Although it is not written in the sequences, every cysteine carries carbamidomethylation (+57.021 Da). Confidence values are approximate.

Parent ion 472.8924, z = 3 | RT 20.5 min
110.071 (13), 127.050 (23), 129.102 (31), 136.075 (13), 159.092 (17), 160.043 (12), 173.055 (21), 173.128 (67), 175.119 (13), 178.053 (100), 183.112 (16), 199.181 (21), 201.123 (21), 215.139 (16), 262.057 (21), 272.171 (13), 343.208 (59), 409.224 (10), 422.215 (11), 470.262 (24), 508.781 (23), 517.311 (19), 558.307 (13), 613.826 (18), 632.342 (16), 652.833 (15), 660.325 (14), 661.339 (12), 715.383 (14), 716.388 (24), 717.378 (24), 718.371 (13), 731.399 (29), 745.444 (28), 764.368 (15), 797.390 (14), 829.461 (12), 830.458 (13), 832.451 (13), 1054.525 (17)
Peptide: LLECHFM[Oxidation]PPEK (tentative)
Labelled peaks: y(1)-H2O (129.102), y(4) (470.262), a(2) (199.181), y(6) (764.368), immonium H (110.071)

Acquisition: Sample organism: Homo sapiens. Sample details: strain: HEK293T; material: cell lysate immunoprecipitate; genotype: Flag-DCLK1 overexpression; extract: co-immunoprecipitation. Digested with trypsin. Tandem mass spectra were obtained on Q Exactive Plus by means of HCD fragmentation.